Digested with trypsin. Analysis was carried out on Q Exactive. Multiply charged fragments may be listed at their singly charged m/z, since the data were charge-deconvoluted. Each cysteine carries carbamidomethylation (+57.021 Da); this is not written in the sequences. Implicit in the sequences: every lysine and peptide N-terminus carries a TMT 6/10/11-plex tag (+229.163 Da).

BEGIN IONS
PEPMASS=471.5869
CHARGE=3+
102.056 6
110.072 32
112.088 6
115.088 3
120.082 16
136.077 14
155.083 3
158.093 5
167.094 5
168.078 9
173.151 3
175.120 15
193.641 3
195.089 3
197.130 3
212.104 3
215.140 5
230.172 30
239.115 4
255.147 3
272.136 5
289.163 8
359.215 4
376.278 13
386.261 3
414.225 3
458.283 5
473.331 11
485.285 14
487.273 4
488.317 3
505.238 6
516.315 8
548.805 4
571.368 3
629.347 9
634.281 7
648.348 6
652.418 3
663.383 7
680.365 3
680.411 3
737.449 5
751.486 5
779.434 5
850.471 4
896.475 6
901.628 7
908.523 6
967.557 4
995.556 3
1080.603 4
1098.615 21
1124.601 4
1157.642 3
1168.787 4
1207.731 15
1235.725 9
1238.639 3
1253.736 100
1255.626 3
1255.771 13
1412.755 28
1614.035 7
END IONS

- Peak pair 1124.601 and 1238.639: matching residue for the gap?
  Taking the difference yields 114.038, in agreement with asparagine (N), residue mass 114.043.

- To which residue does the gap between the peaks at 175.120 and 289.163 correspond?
  The two peaks differ by 114.043; this matches asparagine (N), residue mass 114.043.

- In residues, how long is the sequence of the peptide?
  Residue count: 9.

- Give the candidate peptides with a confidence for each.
    RFFVESENR, probability 99%

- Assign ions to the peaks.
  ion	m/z
immonium E	102.056
immonium R-NH3	112.088
immonium F	120.082
y1-NH3	158.093
y1	175.120
b1^2	193.641
tag ion	230.172
y2-NH3	272.136
y2	289.163
y4	505.238
b2-NH3	516.315
y5	634.281
a3	652.418
b3-NH3	663.383
b3	680.411
b5	908.523
a6	967.557
b6	995.556
b7	1124.601
b8	1238.639
parent	1412.755

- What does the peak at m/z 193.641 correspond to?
  The peak at m/z 193.641 belongs to b1^2, i.e. the first residue (R), charge 2+.

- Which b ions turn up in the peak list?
  b1, b3, b5, b6, b7 and b8.

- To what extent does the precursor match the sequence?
  m/z calculated: 471.5876. Resulting error: -1.6 ppm.

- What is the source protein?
  Large ribosomal subunit protein bL28 (rpmB, Q0K7B2), residues 37 to 45.